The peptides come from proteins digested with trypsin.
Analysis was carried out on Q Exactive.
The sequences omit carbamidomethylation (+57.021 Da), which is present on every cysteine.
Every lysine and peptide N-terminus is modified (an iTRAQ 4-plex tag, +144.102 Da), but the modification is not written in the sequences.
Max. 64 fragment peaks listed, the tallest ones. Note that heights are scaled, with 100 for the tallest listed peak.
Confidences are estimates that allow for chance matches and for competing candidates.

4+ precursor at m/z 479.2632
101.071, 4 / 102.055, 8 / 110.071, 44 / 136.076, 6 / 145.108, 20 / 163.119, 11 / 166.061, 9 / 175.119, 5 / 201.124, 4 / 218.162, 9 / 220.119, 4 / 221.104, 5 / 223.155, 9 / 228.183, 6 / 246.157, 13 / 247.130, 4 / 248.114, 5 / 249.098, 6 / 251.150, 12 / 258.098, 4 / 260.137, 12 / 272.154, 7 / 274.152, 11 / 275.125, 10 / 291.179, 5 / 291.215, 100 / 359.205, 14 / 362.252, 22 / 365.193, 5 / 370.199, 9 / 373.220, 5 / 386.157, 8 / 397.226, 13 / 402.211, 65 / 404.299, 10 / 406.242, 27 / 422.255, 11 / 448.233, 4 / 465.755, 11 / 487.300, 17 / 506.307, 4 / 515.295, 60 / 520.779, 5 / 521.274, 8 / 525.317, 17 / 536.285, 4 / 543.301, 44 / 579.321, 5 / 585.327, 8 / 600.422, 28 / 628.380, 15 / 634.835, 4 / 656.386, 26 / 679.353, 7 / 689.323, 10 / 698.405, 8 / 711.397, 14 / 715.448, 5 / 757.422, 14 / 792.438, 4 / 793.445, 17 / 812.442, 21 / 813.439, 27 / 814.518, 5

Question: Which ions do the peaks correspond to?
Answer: 291.215 y1+; 406.242 y2+; 543.301 y3+; 272.154 y3++; 656.386 y4+; 793.445 y5+; 397.226 y5++; 465.755 y6++; 579.321 y8++; 274.152 b1+; 402.211 b2+; 515.295 b3+; 628.380 b4+; 757.422 b5+; 520.779 y7-H2O++; 521.274 y7-NH3++; 634.835 y9-H2O++; 812.442 y12-NH3++; 246.157 a1+; 487.300 a3+; 223.155 internal HL-CO; 247.130 internal HH-CO; 251.150 internal HL; 275.125 internal HH; 365.193 internal VQH; 101.071 Q immonium; 102.055 E immonium; 110.071 H immonium; 145.108 intact tag

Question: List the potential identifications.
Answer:
  EQLLEVQHHLHDK, probable